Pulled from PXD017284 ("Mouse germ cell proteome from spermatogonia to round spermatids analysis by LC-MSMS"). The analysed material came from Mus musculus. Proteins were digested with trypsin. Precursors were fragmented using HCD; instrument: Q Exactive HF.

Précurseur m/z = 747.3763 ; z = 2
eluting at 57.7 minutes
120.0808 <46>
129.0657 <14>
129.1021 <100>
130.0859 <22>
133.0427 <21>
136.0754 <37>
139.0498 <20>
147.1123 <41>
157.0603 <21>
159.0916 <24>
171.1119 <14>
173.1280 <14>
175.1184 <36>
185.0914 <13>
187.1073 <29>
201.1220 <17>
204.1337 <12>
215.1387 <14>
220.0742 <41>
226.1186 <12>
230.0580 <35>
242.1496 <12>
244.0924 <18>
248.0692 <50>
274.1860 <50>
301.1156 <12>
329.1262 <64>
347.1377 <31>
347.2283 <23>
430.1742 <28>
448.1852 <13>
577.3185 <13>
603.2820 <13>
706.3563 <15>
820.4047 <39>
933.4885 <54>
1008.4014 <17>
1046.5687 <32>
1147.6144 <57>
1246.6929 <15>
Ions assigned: 129.1021 is y(1)-H2O, 329.1262 is b(3)-H2O, 1147.6144 is y(10), 933.4885 is y(8), 248.0692 is b(2), 147.1123 is y(1), 220.0742 is a(2), 820.4047 is y(7), 230.0580 is b(2)-H2O, 1046.5687 is y(9), 347.1377 is b(3), 187.1073 is internal-SV, 430.1742 is b(4)-H2O, 347.2283 is y(3), 130.0859 is y(1)-NH3, 133.0427 is a(1), 244.0924 is internal-NE, 201.1220 is internal-VT, 706.3563 is y(6), 1246.6929 is y(11), 215.1387 is internal-TL, 173.1280 is internal-VT-CO, 448.1852 is b(4), 577.3185 is y(5)
ID: C[Carbamidomethyl]SVTLLNETESLK
ID confidence: near certain, 99%
Mods: carbamidomethylation on C1
Formula: C62H108N16O24S
Calculated monoisotopic mass: 1492.7443 Da
Error: -4.2 ppm
Share of listed intensity explained: 69%
Bonds covered: 9 of 12
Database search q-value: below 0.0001
Neutral mass: 1492.738 Da
Stretches of unproven order: C1-S2, T9-E10, S11-L12